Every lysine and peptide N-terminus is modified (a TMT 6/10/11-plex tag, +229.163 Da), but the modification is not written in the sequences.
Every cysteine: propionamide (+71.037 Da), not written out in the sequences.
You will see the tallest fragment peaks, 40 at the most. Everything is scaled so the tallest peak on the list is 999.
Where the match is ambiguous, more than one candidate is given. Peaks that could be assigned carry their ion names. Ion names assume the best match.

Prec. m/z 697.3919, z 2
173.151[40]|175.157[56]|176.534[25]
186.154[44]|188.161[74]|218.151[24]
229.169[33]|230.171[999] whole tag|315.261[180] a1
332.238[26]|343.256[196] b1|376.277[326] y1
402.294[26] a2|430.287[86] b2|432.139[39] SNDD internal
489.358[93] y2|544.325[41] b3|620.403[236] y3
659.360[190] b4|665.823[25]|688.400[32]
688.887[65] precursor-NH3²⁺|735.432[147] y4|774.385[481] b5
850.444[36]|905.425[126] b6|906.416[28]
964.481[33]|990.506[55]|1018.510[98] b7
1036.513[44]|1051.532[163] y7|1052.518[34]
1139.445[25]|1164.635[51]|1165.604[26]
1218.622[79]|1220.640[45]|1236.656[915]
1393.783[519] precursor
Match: LSNDDMLK, 0.99
PTMs: only the fixed ones
Chemical formula: C54[13C]8H106N12[15N]2O19S
Monoisotopic mass: 1392.7688 Da
Error: +0.3 ppm
Matched intensity: 70%
Cleavages seen: 7 of 7
From protein: Dedicator of cytokinesis protein 9 (Dock9, Q8BIK4)
Observed mass: 1392.769 Da

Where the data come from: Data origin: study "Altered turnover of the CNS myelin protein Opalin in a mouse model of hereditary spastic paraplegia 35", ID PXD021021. Species of origin: Mus musculus. Experimental condition: material: brain myelin; mixed conditions: wild type and FA2H knockout at 6, 13 and 17 months. The proteins had been digested by trypsin. Recorded on LTQ Orbitrap Velos. Peaks come from MaxQuant's processed lists, in which most multiply charged fragments are given as 1+.